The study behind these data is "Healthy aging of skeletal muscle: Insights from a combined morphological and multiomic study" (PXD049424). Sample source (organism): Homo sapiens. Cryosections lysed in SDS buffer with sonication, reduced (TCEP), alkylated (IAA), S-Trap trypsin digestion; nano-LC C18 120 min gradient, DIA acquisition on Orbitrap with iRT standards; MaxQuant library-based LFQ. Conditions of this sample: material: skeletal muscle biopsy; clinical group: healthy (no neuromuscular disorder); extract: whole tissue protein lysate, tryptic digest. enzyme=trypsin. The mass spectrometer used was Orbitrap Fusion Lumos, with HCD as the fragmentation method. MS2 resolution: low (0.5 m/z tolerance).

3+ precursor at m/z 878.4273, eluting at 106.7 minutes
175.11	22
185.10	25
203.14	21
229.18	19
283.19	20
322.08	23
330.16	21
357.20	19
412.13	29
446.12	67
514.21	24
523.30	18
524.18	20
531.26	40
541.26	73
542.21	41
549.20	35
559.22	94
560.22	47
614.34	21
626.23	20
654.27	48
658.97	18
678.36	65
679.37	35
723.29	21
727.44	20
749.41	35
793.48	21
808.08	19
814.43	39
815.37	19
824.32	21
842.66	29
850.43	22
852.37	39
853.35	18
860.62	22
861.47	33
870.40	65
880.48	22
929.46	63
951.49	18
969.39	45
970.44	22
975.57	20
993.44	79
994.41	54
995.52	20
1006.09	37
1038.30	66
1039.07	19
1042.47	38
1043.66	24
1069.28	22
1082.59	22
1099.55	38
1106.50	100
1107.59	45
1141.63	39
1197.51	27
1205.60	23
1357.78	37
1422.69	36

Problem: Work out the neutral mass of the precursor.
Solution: Multiplying (m/z − 1.00728) by 3 gives a neutral mass of 2632.260 Da.

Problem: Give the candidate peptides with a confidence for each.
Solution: TTENIPGGAEEISEVLDSLENLM(ox)R - 0.99

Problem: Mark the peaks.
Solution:
y1 175.11
y2 322.08
y4 549.20
y5 678.36
y8 993.44
y9 1106.50
y10 1205.60
y19++ 1038.30
b2 203.14
b4 446.12
b5 559.22
b7++ 357.20
b11 1099.55
y4-H2O 531.26
b2-H2O 185.10
b9-NH3 824.32
b19-H2O++ 969.39
b5 iso1 560.22
y5 iso1 679.37
y8 iso1 994.41
y9 iso1 1107.59

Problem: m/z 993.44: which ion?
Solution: That's y8 at m/z 993.44, in other words the last 8 residues (DSLENLMR), charge 1+.